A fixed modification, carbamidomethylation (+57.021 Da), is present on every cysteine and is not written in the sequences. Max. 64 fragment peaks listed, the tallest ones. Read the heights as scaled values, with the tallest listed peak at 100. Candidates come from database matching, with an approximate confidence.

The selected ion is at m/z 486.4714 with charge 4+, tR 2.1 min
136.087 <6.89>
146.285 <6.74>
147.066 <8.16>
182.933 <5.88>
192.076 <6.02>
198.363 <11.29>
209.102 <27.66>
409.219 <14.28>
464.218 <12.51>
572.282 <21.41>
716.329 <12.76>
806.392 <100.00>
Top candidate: AHSAM(+15.99)TEQHQPHYYAR, probability 90%
Modified residues: oxidation on M5; Precursor error: +1.3 ppm; Cleavages seen: 4 of 15; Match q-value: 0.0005; Source protein: CCR4-Not complex 3'-5'-exoribonuclease subunit Ccr4 (SMACR_09140, A0A8S8ZS29); Organism: Sordaria macrospora
Peak labels:
m/z 409.219: y3+
m/z 572.282: y4+
m/z 806.392: y6+
m/z 209.102: b2+

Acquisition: Taxonomy: Sordaria macrospora. Conditions of this sample: strain: R19027 (wild type); genotype: wild type; genome: PRJNA391581; material: mycelium; time: 7 days; medium: BMM liquid medium; method: trypsin digestion, pH 8. Proteins were cut into peptides with trypsin.